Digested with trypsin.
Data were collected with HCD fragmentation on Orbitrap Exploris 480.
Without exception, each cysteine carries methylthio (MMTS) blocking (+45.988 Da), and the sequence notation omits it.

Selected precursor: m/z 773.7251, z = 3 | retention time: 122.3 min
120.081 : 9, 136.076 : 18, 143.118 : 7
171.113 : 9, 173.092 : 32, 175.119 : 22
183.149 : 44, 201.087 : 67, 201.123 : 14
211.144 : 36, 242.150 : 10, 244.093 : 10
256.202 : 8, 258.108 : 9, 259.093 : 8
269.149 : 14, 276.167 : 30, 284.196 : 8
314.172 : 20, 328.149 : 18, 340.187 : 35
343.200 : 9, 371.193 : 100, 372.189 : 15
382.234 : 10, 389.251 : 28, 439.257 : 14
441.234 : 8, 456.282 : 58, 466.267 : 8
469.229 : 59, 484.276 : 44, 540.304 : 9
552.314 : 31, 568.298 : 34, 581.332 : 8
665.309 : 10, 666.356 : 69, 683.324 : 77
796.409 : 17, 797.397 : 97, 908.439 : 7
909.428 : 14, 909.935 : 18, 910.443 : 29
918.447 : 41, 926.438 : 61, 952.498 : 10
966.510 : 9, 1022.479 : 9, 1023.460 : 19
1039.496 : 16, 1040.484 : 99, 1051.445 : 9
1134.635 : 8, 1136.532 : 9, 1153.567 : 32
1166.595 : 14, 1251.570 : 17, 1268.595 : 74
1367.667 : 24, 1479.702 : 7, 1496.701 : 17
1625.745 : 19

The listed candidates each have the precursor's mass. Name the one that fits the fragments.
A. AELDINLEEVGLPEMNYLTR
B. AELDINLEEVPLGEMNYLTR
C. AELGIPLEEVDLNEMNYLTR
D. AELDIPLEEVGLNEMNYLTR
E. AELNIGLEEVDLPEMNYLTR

It is C, AELGIPLEEVDLNEMNYLTR. For the b and y ions, the match counts are 9 for A, 9 for B, 21 for C, 12 for D and 10 for E.

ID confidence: high
Fragment ions:
  136.076 imm Y
  143.118 int LG-CO
  171.113 int LG
  173.092 a2
  175.119 y1
  183.149 int IP-CO
  201.087 b2
  211.144 int IP
  244.093 int NE
  259.093 int EE
  276.167 y2
  284.196 int LGI
  314.172 b3
  340.187 int PLE
  343.200 a4
  371.193 b4
  389.251 y3
  456.282 a5
  466.267 b5-H2O
  469.229 int PLEE
  484.276 b5
  552.314 y4
  568.298 int PLEEV
  581.332 b6
  666.356 y5
  683.324 int PLEEVD
  797.397 y6
  909.935 y15-NH3++
  910.443 y15-NH3++ isotope
  918.447 y15++
  926.438 y7
  952.498 b9
  1022.479 y8-H2O
  1023.460 y8-NH3
  1040.484 y8
  1136.532 y9-NH3
  1153.567 y9
  1166.595 b11
  1251.570 y10-NH3
  1268.595 y10
  1367.667 y11
  1496.701 y12
  1625.745 y13